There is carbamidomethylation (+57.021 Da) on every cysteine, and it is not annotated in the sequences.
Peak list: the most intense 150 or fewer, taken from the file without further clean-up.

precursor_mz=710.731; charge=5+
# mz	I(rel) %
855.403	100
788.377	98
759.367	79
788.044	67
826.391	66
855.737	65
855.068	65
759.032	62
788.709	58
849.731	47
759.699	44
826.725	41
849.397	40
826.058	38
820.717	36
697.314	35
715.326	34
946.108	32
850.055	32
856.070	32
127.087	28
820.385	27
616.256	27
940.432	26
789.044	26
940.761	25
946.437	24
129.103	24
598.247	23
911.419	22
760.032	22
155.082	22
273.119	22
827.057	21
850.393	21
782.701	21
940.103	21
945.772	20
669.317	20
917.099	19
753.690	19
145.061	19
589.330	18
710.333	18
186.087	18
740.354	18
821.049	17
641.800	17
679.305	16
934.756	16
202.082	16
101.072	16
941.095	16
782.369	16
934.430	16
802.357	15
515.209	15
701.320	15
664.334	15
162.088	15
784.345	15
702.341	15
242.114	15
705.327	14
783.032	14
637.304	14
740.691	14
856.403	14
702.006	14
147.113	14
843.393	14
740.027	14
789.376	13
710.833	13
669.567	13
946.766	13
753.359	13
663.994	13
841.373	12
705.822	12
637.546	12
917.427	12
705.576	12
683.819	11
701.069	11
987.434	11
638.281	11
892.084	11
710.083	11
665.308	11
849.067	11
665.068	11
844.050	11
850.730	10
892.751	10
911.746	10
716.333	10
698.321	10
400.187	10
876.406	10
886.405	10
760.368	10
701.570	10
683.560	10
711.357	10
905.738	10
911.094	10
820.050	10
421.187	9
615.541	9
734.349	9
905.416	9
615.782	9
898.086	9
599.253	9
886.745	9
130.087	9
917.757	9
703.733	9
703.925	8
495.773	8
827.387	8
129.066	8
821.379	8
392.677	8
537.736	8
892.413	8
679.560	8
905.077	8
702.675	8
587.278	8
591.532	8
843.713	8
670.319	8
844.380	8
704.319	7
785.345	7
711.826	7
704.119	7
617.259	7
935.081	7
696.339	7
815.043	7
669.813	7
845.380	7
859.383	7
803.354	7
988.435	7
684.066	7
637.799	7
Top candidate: GPSGTDTVSGQSNSGNNGNNGKEREDSWKGASVQK, probability 90%; alternatively PGSGTDTVSGQSNSGNNGNNGKEREDSWKGASVQK, probability 10%
These differ by one swap of neighbours.
Calculated mass: 3548.6112 Da; Intensity explained: 56%; Taxon: Homo sapiens
Fragment ions for the leading candidate:
* 855.403 = y24 3+ isotope
* 788.377 = y22 3+ isotope
* 759.367 = y21 3+ isotope
* 788.044 = y22 3+
* 826.391 = y23 3+ isotope
* 855.737 = y24 3+ 2nd isotope
* 855.068 = y24 3+
* 759.032 = y21 3+
* 788.709 = y22 3+ 2nd isotope
* 759.699 = y21 3+ 2nd isotope
* 826.725 = y23 3+ 2nd isotope
* 826.058 = y23 3+
* 697.314 = b8-H2O
* 715.326 = b8
* 946.108 = y27 3+ isotope
* 856.070 = y24 3+ 3rd isotope
* 127.087 = a2
* 616.256 = b7
* 789.044 = y22 3+ 3rd isotope
* 946.437 = y27 3+ 2nd isotope
* 129.103 = y1-H2O
* 598.247 = b7-H2O
* 760.032 = y21 3+ 3rd isotope
* 155.082 = b2
* 273.119 = internal SGQ
* 827.057 = y23 3+ 3rd isotope
* 945.772 = y27 3+
* 145.061 = internal SG
* 589.330 = y6
* 186.087 = internal GQ
* 202.082 = internal SN
* 101.072 = imm Q
* 802.357 = b9
* 515.209 = b6
* 664.334 = y18 3+ isotope
* 784.345 = b9-H2O
* 702.341 = y19 3+ isotope
* 242.114 = b3
* 702.006 = y19 3+
* 147.113 = y1
* 740.027 = y20 3+
* 946.766 = y27 3+ 3rd isotope
* 663.994 = y18 3+
* 841.373 = b10-H2O
* 987.434 = b11
* 716.333 = b8 isotope
* 698.321 = b8-H2O isotope
* 400.187 = b5
* 599.253 = b7-H2O isotope
* 130.087 = y1-NH3
* 495.773 = y9 2+
* 129.066 = internal GA
* 702.675 = y19 3+ 2nd isotope
* 785.345 = b9-H2O isotope
* 617.259 = b7 isotope
* 859.383 = b10
* 803.354 = b9 isotope
* 988.435 = b11 isotope

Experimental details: Taxon: Homo sapiens. Experimental condition: strain: HEK293T; medium: DMEM with 10% fetal calf serum and 2 mM glutamine; method: Q Exactive, HCD, label-free. The protease used was trypsin. Ions fragmented via HCD.